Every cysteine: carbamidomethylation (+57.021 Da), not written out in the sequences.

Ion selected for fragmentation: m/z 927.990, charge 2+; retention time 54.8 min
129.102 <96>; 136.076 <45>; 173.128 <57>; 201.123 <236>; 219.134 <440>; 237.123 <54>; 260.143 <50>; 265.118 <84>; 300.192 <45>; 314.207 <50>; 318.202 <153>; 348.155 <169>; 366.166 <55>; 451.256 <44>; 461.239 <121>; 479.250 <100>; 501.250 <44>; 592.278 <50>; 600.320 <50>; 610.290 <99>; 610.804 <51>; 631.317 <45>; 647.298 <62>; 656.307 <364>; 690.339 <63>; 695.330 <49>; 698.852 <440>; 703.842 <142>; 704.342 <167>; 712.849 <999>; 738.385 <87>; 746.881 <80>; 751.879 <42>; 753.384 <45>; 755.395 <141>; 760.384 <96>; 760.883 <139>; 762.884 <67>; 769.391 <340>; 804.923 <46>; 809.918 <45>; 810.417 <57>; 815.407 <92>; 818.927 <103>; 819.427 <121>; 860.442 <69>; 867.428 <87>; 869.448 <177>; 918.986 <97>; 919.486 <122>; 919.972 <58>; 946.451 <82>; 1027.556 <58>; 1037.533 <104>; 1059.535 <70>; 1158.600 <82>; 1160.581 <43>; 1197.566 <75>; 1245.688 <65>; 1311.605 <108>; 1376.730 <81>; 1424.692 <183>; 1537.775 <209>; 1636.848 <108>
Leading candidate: YTTIMKEGLCNLLVTV
Conf.: 99%
Also possible: n/a
PTMs: only the fixed ones; Formula: C82H139N19O25S2; Monoisotopic mass: 1853.9631 Da; Share of listed intensity explained: 77%; Bonds covered: 13 of 15; Observed mass: 1853.965 Da; Order taken from the database: Y1-T2, G8-L9
Labelled peaks:
219.134 → y2
318.202 → y3
1245.688 → y11
1376.730 → y12
265.118 → b2
366.166 → b3
479.250 → b4
610.290 → b5
738.385 → b6
867.428 → b7
1037.533 → b9
1197.566 → b10
1311.605 → b11
656.307 → b11²⁺
1424.692 → b12
712.849 → b12²⁺
1537.775 → b13
769.391 → b13²⁺
1636.848 → b14
818.927 → b14²⁺
869.448 → b15²⁺
201.123 → y2-H2O
300.192 → y3-H2O
348.155 → b3-H2O
461.239 → b4-H2O
592.278 → b5-H2O
647.298 → b11-H2O²⁺
703.842 → b12-H2O²⁺
704.342 → b12-NH3²⁺
760.384 → b13-H2O²⁺
760.883 → b13-NH3²⁺
809.918 → b14-H2O²⁺
810.417 → b14-NH3²⁺
860.442 → b15-H2O²⁺
237.123 → a2
451.256 → a4
918.986 → prec-H2O²⁺
260.143 → internal MK
314.207 → internal LVT
501.250 → internal LCNL
136.076 → imm(Y)
819.427 → b14²⁺ 13C
919.486 → prec-H2O²⁺ 13C

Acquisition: The sample: run type: standard. Fragmentation was done with HCD. Sample: chemically synthesised peptides.